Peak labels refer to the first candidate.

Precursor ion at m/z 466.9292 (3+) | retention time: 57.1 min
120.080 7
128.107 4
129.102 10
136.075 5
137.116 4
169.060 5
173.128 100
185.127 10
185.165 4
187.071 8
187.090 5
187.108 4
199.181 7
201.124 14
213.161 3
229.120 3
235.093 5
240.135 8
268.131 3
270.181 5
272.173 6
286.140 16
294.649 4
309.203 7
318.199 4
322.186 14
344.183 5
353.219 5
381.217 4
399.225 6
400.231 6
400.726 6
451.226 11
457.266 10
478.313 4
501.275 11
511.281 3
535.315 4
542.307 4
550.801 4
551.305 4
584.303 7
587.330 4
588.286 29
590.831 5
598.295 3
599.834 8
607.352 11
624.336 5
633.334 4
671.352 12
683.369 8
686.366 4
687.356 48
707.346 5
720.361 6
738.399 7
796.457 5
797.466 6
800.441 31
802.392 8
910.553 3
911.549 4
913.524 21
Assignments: y1 (185.127), y2 (322.186), y3 (451.226), y4 (588.286), y4 2+ (294.649), y5 (687.356), y5 2+ (344.183), y6 (800.441), y6 2+ (400.726), y7 (913.524), y7 2+ (457.266), y9 2+ (535.315), y10 2+ (599.834), b2 (201.124), y4-NH3 2+ (286.140), y10-H2O 2+ (590.831), a2 (173.128), internal-EG-H2O (169.060), internal-VL-CO (185.165), internal-EG (187.071), internal-VL (213.161), internal-VE (229.120), internal-GVL (270.181), internal-EGVL (399.225)
ID: TVEGVLIVHEHR(+10)
Probability correct: 99%
Mods: a heavy SILAC label on R12
Calculated monoisotopic mass: 1397.7655 Da
Precursor mass error: +0.2 ppm
Matched intensity: 62%
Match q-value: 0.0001
Source protein: Cleavage and polyadenylation specificity factor subunit 5 (NUDT21, O43809)
Residues: 79-90
Species: Homo sapiens
Order not fixed by the main ion series: T1-V2, G4-V5

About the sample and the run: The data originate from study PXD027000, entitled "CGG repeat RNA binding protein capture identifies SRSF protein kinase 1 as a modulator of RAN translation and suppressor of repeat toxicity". Sample organism: Homo sapiens. Experimental condition: strain: HEK293T; material: cells; extract: FLAG pull-down of PP7-tagged RNA. Protease used: trypsin. Acquired on Orbitrap Fusion with HCD.